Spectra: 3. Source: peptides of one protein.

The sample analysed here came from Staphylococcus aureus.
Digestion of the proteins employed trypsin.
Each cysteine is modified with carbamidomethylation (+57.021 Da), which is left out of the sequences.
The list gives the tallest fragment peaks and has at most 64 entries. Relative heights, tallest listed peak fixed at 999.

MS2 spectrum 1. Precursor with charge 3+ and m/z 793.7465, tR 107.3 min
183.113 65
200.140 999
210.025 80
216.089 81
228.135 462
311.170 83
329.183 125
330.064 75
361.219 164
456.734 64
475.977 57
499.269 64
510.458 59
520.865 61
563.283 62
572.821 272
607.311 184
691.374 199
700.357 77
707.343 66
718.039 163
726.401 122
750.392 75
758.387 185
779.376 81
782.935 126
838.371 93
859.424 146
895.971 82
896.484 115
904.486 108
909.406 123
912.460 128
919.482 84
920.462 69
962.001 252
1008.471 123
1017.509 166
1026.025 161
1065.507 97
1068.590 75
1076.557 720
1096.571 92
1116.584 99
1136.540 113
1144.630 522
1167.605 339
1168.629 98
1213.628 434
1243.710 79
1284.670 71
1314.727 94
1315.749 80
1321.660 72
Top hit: NITQDQDIHAVPKLDSKDVSR
Assignment confidence: secure
Not ruled out: -
Annotated peaks: 200.140 -> a2; 228.135 -> b2; 311.170 -> b3-H2O; 329.183 -> b3; 361.219 -> y3; 572.821 -> y10^2+; 691.374 -> y6; 718.039 -> y19^3+; 726.401 -> y13^2+; 782.935 -> y14^2+; 895.971 -> y16-NH3^2+; 904.486 -> y16^2+; 919.482 -> y8; 962.001 -> y17^2+; 1017.509 -> y18-NH3^2+; 1026.025 -> y18^2+; 1065.507 -> b9; 1076.557 -> y19^2+; 1136.540 -> b10; 1144.630 -> y10; 1243.710 -> y11; 1314.727 -> y12
Likely also present: EDVQRGQVLAAPGSITPHTEFK, charge 3, m/z 794.08; its peaks: 758.387 -> y6; 912.460 -> b8; 1096.571 -> b10; 1213.628 -> y11

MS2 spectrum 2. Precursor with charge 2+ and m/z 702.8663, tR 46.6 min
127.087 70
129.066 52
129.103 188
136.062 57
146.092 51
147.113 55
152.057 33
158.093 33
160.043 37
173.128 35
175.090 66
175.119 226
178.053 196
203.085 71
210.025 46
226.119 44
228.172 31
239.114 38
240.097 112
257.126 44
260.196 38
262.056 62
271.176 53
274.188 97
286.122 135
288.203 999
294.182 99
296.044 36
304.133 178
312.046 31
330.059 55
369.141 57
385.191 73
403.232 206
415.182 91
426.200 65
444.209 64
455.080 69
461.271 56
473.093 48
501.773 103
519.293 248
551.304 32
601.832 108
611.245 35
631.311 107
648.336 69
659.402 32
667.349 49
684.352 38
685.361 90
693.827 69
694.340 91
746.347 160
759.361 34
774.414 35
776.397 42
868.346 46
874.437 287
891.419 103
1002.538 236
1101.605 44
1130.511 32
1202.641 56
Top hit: AMTVKKDNNEVR
Assignment confidence: secure
Not ruled out: -
Annotated peaks: 158.093 -> y1-NH3; 175.090 -> a2; 175.119 -> y1; 203.085 -> b2; 274.188 -> y2; 286.122 -> b3-H2O; 304.133 -> b3; 385.191 -> b4-H2O; 403.232 -> y3; 501.773 -> y8^2+; 551.304 -> y9^2+; 601.832 -> y10^2+; 631.311 -> y5; 659.402 -> b6; 667.349 -> y11^2+; 746.347 -> y6; 774.414 -> b7; 874.437 -> y7; 1002.538 -> y8; 1101.605 -> y9; 1202.641 -> y10

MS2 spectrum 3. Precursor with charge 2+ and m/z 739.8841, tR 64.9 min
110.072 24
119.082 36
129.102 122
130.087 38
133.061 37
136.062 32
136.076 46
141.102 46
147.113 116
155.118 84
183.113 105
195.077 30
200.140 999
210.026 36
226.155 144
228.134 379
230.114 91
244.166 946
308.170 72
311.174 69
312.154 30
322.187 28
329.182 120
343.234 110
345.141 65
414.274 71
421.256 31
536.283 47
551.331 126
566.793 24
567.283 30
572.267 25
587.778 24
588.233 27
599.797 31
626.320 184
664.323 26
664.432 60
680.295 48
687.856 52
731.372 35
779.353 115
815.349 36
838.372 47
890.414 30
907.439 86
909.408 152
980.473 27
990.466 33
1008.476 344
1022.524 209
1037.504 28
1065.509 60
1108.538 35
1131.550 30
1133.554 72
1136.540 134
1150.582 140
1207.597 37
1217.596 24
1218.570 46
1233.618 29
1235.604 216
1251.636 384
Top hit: NITQDQDIHAVPK
Assignment confidence: secure
Not ruled out: -
Annotated peaks: 110.072 -> immonium H; 129.102 -> y1-H2O; 130.087 -> y1-NH3; 147.113 -> y1; 200.140 -> a2; 226.155 -> y2-H2O; 228.134 -> b2; 230.114 -> int TQ; 244.166 -> y2; 308.170 -> int HAV; 311.174 -> b3-H2O; 312.154 -> b3-NH3; 322.187 -> int IHA; 329.182 -> b3; 343.234 -> y3; 345.141 -> int TQD; 414.274 -> y4; 421.256 -> int IHAV; 551.331 -> y5; 566.793 -> y10-H2O^2+; 567.283 -> y10-NH3^2+; 572.267 -> b5; 626.320 -> y11^2+; 731.372 -> parent-NH3^2+; 815.349 -> b7; 1022.524 -> y9; 1037.504 -> a9; 1065.509 -> b9; 1108.538 -> a10; 1133.554 -> y10-NH3; 1136.540 -> b10; 1150.582 -> y10; 1217.596 -> b11-H2O; 1218.570 -> b11-NH3; 1233.618 -> y11-H2O; 1235.604 -> b11; 1251.636 -> y11

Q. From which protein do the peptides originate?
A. UPF0457 protein SAV2173 (SAV2173, Q931G8).

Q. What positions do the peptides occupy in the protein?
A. AMTVKKDNNEVR (2-13), NITQDQDIHAVPK (30-42), NITQDQDIHAVPKLDSKDVSR (30-50).

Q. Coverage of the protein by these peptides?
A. Coverage: 33 of 86 residues, 38%.